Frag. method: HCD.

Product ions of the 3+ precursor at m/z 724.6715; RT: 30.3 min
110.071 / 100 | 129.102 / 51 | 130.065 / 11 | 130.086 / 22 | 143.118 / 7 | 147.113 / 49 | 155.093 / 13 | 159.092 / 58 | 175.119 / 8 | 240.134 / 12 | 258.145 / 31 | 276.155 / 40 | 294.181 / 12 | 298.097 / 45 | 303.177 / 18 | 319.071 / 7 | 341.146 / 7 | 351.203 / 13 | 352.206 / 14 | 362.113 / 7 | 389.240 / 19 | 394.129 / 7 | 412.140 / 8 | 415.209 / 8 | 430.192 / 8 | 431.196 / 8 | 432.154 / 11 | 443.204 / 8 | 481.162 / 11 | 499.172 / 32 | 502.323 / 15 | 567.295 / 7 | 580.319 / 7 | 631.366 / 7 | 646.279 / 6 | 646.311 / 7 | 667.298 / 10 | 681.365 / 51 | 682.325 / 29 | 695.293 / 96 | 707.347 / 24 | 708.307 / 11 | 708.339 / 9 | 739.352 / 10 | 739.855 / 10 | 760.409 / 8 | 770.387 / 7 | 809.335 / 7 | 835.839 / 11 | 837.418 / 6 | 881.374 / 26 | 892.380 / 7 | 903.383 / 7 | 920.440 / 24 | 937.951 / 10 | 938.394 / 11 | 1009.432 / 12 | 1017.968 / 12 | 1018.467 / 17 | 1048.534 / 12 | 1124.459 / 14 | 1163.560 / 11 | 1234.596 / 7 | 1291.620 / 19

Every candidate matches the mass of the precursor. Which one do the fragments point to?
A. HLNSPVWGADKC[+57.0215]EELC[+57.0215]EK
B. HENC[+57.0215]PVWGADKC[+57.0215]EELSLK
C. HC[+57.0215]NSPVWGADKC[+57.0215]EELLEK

C, peptide HC[+57.0215]NSPVWGADKC[+57.0215]EELLEK.

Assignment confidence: near certain
Explained peaks: y1 = 147.113, y2 = 276.155, y3 = 389.240, y4 = 502.323, y5 = 631.366, y6 = 760.409, y7 = 920.440, y8 = 1048.534, y9 = 1163.560, y10 = 1234.596, y11 = 1291.620, y11++ = 646.311, y12++ = 739.352, y14++ = 837.418, y16++ = 937.951, y17++ = 1017.968, b2 = 298.097, b3 = 412.140, b4 = 499.172, b6 = 695.293, b7 = 881.374, b8 = 938.394, b9 = 1009.432, b10 = 1124.459, b14++ = 835.839, b15++ = 892.380, y1-H2O = 129.102, y1-NH3 = 130.086, y2-H2O = 258.145, b3-H2O = 394.129, b4-H2O = 481.162, a6 = 667.298, C[+57.0215]NS internal = 362.113, imm H = 110.071, imm W = 159.092, y12++ iso1 = 739.855, y17++ iso1 = 1018.467